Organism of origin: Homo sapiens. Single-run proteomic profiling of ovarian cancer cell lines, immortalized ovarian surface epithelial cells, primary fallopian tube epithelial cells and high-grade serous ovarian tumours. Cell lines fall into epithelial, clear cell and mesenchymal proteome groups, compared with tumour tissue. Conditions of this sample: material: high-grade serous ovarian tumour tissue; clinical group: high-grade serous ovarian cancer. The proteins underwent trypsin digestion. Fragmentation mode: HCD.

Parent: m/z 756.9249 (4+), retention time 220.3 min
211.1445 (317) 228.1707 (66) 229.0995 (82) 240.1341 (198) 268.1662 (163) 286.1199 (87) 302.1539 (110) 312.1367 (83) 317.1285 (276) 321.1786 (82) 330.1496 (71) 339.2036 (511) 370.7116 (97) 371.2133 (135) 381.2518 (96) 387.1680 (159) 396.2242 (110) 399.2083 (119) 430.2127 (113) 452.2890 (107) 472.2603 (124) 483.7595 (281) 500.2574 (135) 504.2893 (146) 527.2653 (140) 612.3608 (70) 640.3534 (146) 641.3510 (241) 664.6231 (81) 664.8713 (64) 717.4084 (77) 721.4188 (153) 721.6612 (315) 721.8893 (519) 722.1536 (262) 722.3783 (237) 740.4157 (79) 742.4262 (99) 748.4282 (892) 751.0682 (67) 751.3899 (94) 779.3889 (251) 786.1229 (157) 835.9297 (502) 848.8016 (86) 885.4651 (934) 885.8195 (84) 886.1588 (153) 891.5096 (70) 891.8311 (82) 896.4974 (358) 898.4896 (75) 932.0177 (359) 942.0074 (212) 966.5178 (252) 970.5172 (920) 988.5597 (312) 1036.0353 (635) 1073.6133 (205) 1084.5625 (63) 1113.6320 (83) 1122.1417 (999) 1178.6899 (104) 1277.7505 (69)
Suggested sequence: AAPLQGMLPGLLAPLRTLSGTPEVHSNKR
P(correct): 0.90
Chemical formula: C133H226N40O38S
Theoretical neutral mass: 3023.6702 Da
Precursor error: +0.1 ppm
Share of listed intensity explained: 49%
Cleavages seen: 13 of 28
Protein match: Collagen alpha-3(VI) chain (COL6A3, P12111)
Location: 610-638
Taxon: Homo sapiens
Neutral mass: 3023.670 Da
Stretches of unproven order: A1-P3, G6-M7, G10-L11, P14-T21, P22-E23, S26-R29
Annotation:
mz,ion
240.13,b3
268.17,int LPG
302.15,int GML
317.13,int QGM
321.18,y5++
339.20,int PLQ
370.71,y6++
381.25,int LPGL
396.22,int PLQG
399.21,int GMLP
430.21,int LQGM
452.29,int PGLLA
483.76,y8++
504.29,y4
527.27,int PLQGM
640.35,int PLQGML
641.35,y5
740.42,y6
748.43,y21+++
786.12,y22+++
848.80,y24+++
891.51,y25+++
896.50,y16++
932.02,y17++
966.52,y8
988.56,y18++
1073.61,y20++
1113.63,y21-NH3++
1122.14,y21++
1178.69,y22++